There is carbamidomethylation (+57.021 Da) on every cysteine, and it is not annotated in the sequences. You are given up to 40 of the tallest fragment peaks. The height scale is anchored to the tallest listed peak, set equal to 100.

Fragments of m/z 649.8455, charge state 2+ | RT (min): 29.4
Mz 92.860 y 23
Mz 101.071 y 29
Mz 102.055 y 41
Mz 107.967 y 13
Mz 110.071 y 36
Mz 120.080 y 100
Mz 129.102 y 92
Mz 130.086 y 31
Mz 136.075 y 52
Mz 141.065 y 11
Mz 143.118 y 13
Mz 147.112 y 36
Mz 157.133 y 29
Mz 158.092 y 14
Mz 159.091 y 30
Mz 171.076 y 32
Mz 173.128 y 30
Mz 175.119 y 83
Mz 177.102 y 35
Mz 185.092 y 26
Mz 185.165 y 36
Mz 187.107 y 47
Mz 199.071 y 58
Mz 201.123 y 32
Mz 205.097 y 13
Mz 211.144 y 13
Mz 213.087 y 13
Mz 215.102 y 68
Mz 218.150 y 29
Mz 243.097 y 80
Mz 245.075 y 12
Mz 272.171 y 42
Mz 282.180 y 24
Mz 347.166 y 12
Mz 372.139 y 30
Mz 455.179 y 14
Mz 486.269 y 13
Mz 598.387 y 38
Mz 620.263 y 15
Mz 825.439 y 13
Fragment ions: {"147.112": "y1+", "218.150": "y2+", "598.387": "y6+", "243.097": "b2+", "372.139": "b3+", "129.102": "y1-H2O+", "130.086": "y1-NH3+", "201.123": "y2-NH3+", "455.179": "b4-H2O+", "215.102": "a2+", "282.180": "internal PLA", "102.055": "E immonium"}
Candidate: (+26)-TDETVEPLAVAK
ID confidence: speculative

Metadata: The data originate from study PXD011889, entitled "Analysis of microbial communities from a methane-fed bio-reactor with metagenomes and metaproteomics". Urea lysis with sonication, reduction/alkylation, two-step trypsin digestion, high-pH reverse-phase fractionation pooled into four fractions; nanoLC (EASY-nLC 1000) C18 gradient, NSI, Q Exactive Plus data-dependent MS/MS (top 20). Sample conditions: organism: bioreactor microbial community (Methylocystis, Pseudoxanthomonas, Meiothermus); treatment: methane with selenate as electron acceptor. Proteins were proteolysed with trypsin. Spectra were recorded on Q Exactive Plus using HCD fragmentation.